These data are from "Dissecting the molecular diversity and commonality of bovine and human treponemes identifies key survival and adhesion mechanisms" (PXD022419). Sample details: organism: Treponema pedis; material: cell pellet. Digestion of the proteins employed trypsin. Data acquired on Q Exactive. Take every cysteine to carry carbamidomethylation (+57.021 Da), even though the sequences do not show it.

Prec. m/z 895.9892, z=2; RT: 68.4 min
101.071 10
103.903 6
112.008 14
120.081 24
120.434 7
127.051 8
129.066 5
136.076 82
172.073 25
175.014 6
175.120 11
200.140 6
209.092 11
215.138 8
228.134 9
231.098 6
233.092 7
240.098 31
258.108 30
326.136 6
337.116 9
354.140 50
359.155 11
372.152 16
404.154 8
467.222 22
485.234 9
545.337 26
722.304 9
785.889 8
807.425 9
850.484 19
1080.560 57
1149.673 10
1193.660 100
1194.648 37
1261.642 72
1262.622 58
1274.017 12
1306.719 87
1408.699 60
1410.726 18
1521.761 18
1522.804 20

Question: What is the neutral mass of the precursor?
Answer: A neutral mass of 1789.964 Da follows from (m/z − 1.00728) × 2.

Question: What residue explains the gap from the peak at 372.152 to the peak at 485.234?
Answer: The residue mass of leucine or isoleucine (L/I) is 113.084, which matches the gap of 113.082.

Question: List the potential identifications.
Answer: EQNLILTEYTALLNR
P(correct): 99%
Other possibilities: none

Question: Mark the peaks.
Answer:
101.07 → Imm-Q
136.08 → Imm-Y
175.12 → y1
200.14 → internal-NL-CO
215.14 → internal-LT
228.13 → internal-NL
231.10 → internal-TE
240.10 → b2-H2O
258.11 → b2
354.14 → b3-H2O
372.15 → b3
467.22 → b4-H2O
485.23 → b4
850.48 → y7
1080.56 → y9
1193.66 → y10
1306.72 → y11